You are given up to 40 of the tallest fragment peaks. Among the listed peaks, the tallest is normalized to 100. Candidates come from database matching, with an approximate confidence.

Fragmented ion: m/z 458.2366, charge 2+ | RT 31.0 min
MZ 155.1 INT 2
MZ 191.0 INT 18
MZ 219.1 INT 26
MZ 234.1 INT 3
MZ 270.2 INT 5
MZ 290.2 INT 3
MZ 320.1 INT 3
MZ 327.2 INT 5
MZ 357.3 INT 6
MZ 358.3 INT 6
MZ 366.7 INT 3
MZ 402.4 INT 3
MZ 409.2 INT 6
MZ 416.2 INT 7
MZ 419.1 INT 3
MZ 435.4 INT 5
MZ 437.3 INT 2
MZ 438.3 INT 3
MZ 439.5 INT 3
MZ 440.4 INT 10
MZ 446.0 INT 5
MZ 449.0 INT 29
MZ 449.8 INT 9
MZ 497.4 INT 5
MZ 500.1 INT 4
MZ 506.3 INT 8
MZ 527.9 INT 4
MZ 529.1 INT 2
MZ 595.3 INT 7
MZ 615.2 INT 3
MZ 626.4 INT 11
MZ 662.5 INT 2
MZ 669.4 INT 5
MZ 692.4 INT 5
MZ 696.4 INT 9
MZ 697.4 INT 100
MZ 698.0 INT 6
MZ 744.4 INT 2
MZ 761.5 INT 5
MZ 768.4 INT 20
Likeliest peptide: FAAENVEK[+8.0142] [confident]
Modified residues: a heavy SILAC label on K8; Monoisotopic mass: 914.4589 Da; Matched intensity: 63%; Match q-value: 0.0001; From protein: 2-isopropylmalate synthase (leuA, A6QIQ3); Protein's organism: Staphylococcus aureus; Observed mass: 914.459 Da
Matched peaks: y1+ 155.1 | a2+ 191.0 | b2+ 219.1 | b3+ 290.2 | b4+ 419.1 | parent-H2O++ 449.0 | y4+ 497.4 | b6-NH3+ 615.2 | y5+ 626.4 | y6+ 697.4 | b7-NH3+ 744.4 | b7+ 761.5 | y7+ 768.4

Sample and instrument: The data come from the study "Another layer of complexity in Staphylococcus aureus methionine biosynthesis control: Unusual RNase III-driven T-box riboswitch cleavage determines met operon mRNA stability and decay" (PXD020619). Sampled organism(s): Staphylococcus aureus subsp. aureus str. Newman. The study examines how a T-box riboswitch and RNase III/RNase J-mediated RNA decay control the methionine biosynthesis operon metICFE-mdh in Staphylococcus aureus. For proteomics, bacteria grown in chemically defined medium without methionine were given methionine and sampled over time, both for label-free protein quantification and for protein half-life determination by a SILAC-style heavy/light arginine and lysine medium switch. Digestion protease: trypsin. Fragmentation = CID. Expect fragment mass errors of up to 0.5 m/z.